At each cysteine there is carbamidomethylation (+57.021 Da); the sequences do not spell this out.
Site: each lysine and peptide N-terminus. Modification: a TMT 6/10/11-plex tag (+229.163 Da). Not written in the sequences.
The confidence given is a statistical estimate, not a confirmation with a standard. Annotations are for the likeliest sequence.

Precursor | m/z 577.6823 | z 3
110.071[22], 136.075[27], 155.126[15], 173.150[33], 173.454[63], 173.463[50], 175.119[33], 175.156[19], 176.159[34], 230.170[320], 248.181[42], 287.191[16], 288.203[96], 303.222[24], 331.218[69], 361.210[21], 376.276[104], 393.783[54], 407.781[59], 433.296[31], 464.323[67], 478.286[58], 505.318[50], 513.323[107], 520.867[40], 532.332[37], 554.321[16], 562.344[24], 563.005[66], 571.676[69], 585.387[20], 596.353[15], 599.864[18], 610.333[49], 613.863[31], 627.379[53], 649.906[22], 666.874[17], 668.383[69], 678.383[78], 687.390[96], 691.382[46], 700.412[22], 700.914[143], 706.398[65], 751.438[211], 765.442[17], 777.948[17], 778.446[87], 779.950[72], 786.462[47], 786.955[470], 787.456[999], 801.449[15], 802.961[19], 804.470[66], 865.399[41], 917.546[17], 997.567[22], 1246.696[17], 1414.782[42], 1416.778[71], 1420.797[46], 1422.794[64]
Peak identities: 376.276 = y(1), 505.318 = y(2), 668.383 = y(3), 513.323 = y(4)^2+, 627.379 = y(6)^2+, 700.914 = y(7)^2+, 331.218 = b(1), 478.286 = b(2), 706.398 = b(4), 532.332 = b(5)^2+, 613.863 = b(6)^2+, 678.383 = b(7)^2+, 303.222 = a(1), 571.676 = precursor-H2O^3+, 136.075 = imm Y, 230.170 = tag ion
Proposed sequence: TFVEKYEK (firm, 99%)
Share of listed intensity explained: 27% | Cleavages seen: 6 of 7 | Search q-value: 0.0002 | Protein: Hsp90 co-chaperone Cdc37 (CDC37, Q16543) | Protein positions: 150-157

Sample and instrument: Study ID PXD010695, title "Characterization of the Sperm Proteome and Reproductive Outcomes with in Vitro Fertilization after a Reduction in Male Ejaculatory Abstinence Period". The sample is from Homo sapiens. The sample: material: sperm from semen; clinical group: normal. The peptides result from digestion with trypsin. Fragmentation: HCD; instrument: Orbitrap Fusion.